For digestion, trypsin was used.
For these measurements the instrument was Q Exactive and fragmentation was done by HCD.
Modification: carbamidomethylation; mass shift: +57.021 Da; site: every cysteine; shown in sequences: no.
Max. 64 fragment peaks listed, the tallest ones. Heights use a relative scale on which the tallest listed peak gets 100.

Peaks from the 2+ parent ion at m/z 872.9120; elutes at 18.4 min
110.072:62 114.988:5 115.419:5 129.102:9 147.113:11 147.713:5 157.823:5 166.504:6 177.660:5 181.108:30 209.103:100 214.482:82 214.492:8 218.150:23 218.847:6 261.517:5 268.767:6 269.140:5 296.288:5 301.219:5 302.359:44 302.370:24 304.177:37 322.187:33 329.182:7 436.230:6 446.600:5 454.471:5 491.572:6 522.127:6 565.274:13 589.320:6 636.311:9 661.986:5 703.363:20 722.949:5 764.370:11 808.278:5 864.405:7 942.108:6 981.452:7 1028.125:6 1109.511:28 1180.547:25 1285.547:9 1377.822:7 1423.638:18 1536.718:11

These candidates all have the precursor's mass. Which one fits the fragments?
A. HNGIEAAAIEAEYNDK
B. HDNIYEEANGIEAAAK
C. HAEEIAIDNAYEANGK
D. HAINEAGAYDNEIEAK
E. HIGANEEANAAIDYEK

D.

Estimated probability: 99%
Identified fragments:
m/z 209.103: b2+
m/z 110.072: H immonium
m/z 304.177: b3-H2O+
m/z 322.187: b3+
m/z 181.108: a2+
m/z 1109.511: y10+
m/z 1180.547: y11+
m/z 218.150: y2+
m/z 703.363: y6+
m/z 1423.638: y13+
m/z 565.274: b5+
m/z 764.370: b8+
m/z 1536.718: y14+
m/z 147.113: y1+
m/z 636.311: b6+
m/z 129.102: y1-H2O+
m/z 1285.547: b12+
m/z 864.405: prec-NH3++
m/z 329.182: y3-H2O+
m/z 981.452: y8+
m/z 436.230: b4+
m/z 589.320: y5+